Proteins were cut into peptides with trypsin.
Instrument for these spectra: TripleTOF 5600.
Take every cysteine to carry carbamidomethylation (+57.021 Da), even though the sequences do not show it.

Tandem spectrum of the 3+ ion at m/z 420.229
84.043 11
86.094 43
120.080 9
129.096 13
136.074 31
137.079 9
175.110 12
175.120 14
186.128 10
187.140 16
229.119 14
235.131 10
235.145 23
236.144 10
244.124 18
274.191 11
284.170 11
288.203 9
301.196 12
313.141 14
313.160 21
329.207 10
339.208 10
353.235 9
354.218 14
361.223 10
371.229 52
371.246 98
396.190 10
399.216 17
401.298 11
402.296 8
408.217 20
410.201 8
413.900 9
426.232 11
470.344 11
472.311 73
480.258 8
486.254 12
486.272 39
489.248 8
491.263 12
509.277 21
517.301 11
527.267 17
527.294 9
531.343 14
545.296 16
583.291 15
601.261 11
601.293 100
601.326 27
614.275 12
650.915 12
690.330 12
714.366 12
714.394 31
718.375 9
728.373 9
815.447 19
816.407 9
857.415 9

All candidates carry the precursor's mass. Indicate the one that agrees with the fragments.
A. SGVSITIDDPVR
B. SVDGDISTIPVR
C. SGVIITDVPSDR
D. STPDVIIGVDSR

It's A: SGVSITIDDPVR.

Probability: 99%
Ion assignments: L/I immonium (86.09), y1 (175.12), y3++ (186.13), y2 (274.19), y3-NH3 (354.22), y3 (371.25), y7-H2O++ (399.22), y7++ (408.22), b5-H2O (426.23), y4 (486.27), a6 (517.30), b6-H2O (527.29), b6 (545.30), y5-H2O (583.29), y5 (601.29), y6 (714.37)